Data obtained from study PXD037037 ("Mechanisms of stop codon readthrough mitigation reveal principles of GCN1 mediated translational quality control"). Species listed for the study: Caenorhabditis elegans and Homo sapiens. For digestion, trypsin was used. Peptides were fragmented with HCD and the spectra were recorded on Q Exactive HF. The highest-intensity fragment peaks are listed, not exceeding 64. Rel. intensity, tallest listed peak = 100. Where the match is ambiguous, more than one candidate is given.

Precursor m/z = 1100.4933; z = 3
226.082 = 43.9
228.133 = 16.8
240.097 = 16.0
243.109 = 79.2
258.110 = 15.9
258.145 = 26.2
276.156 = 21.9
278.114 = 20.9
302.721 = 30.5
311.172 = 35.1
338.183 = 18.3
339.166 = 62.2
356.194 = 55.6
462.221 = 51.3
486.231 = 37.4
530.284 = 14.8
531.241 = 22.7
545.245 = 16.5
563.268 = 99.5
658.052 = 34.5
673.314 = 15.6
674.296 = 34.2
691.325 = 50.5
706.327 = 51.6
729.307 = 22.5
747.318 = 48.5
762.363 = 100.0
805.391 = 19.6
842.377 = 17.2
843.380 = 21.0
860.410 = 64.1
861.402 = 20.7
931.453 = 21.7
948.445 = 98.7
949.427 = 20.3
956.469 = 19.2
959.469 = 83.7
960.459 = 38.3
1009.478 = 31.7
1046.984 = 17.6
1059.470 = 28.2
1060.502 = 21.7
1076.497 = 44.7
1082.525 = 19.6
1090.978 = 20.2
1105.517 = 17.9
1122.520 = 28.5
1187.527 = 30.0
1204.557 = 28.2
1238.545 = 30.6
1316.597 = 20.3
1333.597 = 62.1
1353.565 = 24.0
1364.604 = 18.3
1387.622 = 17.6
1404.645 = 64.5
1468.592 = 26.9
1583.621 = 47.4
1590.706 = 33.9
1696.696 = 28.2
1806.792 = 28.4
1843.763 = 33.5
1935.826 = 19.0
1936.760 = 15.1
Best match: NEK[+58.0055]TSELVYNQESEWAEQQWAQTGEEK (0.70)
Neutral mass: 3298.458 Da
Marked peaks: {"y2 +EK": 276.156, "y4 +GE": 462.221, "y5 +T": 563.268, "y6 +Q": 691.325, "y7 +A": 762.363, "y8 +W": 948.445, "y9 +Q": 1076.497, "y10 +Q": 1204.557, "y11 +E": 1333.597, "y12 +A": 1404.645, "y13 +W": 1590.706, "y15 +SE": 1806.792, "y16 +E": 1935.826, "b4": 531.241, "b6 +SE": 747.318, "b7 +L": 860.410, "b8 +V": 959.469, "b9 +Y": 1122.520, "y2-H2O": 258.145, "y6-H2O": 673.314, "y6-NH3": 674.296, "y9-NH3": 1059.470, "y10-NH3": 1187.527, "y11-NH3": 1316.597, "y12-NH3": 1387.622, "b2-H2O": 226.082, "b6-H2O": 729.307, "b7-H2O": 842.377, "b7-NH3": 843.380, "b9-NH3": 1105.517, "int. QE-H2O": 240.097, "int. NQ": 243.109, "int. QE": 258.110, "int. YN": 278.114}